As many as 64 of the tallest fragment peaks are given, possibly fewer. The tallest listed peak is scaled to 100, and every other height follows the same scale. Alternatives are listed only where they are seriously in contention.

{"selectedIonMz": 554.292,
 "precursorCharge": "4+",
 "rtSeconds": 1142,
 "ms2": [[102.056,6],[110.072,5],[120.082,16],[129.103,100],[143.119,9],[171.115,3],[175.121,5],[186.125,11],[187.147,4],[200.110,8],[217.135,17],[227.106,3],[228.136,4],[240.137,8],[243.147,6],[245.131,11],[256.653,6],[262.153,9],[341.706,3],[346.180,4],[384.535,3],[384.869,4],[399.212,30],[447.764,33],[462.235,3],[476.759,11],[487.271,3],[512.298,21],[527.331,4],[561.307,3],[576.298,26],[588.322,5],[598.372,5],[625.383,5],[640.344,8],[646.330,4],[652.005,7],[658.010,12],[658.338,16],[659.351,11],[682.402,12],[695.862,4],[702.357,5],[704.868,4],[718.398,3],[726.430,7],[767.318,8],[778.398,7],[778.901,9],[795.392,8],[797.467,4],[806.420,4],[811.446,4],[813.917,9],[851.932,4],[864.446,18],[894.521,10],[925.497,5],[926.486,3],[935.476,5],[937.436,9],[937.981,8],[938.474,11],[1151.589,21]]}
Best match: GGKPFTAFEKPENEGLIHSR
Posterior probability: 99%
Could also be: none close
Mods: none | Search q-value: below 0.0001 | Protein: succinate dehydrogenase (C3Y92_04765, A0A4P6HHJ3) | Neutral mass: 2213.139 Da | Order not fixed by the main ion series: G1-K3, P11-E12
Fragment annotation:
  175.121 y_1
  262.153 y_2
  399.212 y_3
  200.110 y_3²⁺
  512.298 y_4
  256.653 y_4²⁺
  625.383 y_5
  682.402 y_6
  341.706 y_6²⁺
  228.136 y_6³⁺
  811.446 y_7
  925.497 y_8
  1151.589 y_10
  576.298 y_10²⁺
  384.535 y_10³⁺
  640.344 y_11²⁺
  704.868 y_12²⁺
  778.398 y_13²⁺
  813.917 y_14²⁺
  864.446 y_15²⁺
  937.981 y_16²⁺
  658.010 y_17³⁺
  243.147 b_3
  487.271 b_5
  588.322 b_6
  659.351 b_7
  806.420 b_8
  935.476 b_9
  702.357 b_13²⁺
  795.392 b_15²⁺
  851.932 b_16²⁺
  695.862 y_12-H2O²⁺
  143.119 GL-CO internal
  171.115 GL internal
  186.125 GK internal
  217.135 PF-CO internal
  227.106 PE internal
  245.131 PF internal
  346.180 PFT internal
  102.056 E immonium
  110.072 H immonium
  120.082 F immonium
  384.869 y_10³⁺ iso1
  778.901 y_13²⁺ iso1
Probably mixed in: LTPAQAAALPR/2 at m/z 554.83, with y_5 527.331, y_6 598.372, y_7 726.430, y_8 797.467, y_9 894.521

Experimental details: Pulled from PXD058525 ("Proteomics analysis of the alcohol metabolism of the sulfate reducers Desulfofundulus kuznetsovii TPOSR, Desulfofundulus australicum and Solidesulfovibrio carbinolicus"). Sample conditions: material: cells; genotype: wild type; treatment: electron donor: ethanol; dose: 20 mM; medium: sulfate basal medium with cobalt and vitamin B12; time: mid-exponential phase. Cleavage enzyme: trypsin. The spectra come from Orbitrap Exploris 480, and fragmentation was by HCD.